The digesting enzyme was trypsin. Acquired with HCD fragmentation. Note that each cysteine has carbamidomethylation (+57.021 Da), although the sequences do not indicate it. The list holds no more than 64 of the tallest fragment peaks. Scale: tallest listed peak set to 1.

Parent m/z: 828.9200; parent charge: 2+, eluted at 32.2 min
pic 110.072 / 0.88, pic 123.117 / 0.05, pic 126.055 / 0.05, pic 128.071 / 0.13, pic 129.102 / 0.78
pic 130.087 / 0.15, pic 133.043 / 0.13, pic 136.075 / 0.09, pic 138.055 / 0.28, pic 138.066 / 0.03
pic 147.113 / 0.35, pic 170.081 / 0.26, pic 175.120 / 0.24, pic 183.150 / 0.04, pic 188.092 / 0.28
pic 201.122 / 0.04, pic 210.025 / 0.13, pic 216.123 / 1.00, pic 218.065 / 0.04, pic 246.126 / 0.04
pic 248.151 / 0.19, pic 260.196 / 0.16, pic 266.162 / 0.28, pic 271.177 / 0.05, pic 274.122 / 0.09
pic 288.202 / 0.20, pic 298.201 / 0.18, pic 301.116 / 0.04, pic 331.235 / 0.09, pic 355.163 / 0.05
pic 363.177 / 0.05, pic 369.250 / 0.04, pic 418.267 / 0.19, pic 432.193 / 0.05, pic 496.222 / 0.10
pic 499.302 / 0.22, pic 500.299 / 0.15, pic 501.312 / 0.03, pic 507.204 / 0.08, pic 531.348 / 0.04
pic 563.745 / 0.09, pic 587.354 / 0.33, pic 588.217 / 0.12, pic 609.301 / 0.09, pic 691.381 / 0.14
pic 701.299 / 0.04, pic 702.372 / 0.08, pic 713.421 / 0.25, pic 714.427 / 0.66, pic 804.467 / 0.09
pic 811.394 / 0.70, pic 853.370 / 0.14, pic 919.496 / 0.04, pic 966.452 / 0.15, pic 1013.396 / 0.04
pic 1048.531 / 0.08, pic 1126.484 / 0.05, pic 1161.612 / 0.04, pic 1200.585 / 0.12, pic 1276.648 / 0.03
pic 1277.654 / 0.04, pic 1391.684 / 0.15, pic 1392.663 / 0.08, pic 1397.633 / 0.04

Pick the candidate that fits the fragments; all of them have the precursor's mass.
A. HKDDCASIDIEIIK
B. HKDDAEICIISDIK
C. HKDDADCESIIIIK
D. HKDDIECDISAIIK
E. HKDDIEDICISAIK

HKDDIEDICISAIK, labeled E. Matches among the b and y ions: 8 for A, 8 for B, 8 for C, 16 for D and 20 for E.

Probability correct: 99%
What each peak is: 110.07 (H immonium), 129.10 (y1-H2O), 147.11 (y1), 266.16 (b2), 248.15 (b2-H2O), 418.27 (y4), 260.20 (y2), 966.45 (b8), 1391.68 (y12), 130.09 (y1-NH3), 853.37 (b7), 691.38 (y6), 133.04 (C(cam) immonium), 496.22 (b4), 331.24 (y3), 609.30 (b5), 563.75 (b9^2), 804.47 (y7), 1048.53 (y9), 1126.48 (b9), 363.18 (b3-H2O), 432.19 (int. CISA), 531.35 (y5), 1161.61 (y10), 1277.65 (y11 13C), 919.50 (y8), 1397.63 (b12), 1276.65 (y11)